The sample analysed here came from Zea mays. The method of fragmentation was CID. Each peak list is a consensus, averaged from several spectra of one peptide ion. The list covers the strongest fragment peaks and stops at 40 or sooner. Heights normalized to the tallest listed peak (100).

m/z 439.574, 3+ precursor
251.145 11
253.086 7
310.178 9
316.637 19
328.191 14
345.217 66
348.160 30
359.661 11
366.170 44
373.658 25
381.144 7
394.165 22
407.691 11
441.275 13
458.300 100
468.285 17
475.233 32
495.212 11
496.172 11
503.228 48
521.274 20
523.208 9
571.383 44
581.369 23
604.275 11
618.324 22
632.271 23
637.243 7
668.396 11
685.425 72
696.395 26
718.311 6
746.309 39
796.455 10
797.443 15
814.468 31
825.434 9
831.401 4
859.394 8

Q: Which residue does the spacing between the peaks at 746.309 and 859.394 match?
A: Gap of 113.085 observed, consistent with residue mass 113.084 for leucine or isoleucine (L/I).

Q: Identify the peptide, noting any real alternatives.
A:
  HLDHENIIGIR - very high

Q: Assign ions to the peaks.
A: y4 at 458.30 | y6 at 685.43 | y3 at 345.22 | b4 at 503.23 | b3 at 366.17 | y5 at 571.38 | b6 at 746.31 | a4 at 475.23 | y7 at 814.47 | b3-H2O at 348.16 | b6^2+ at 373.66 | b5 at 632.27 | b5^2+ at 316.64 | y7-NH3 at 797.44 | y3-NH3 at 328.19 | y4-NH3 at 441.28 | DHEN internal at 496.17 | b2 at 251.15 | a5 at 604.28 | y6-NH3 at 668.40 | LDHE internal at 495.21 | y7-H2O at 796.46 | b7 at 859.39 | HEN internal at 381.14 | DH internal at 253.09 | a6 at 718.31 | a7 at 831.40

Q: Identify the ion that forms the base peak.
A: m/z 458.300, ion y4, the last 4 residues (IGIR), charge 1+.

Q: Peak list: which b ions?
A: b2, b3, b4, b5, b6 and b7.

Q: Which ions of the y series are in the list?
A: y3, y4, y5, y6 and y7.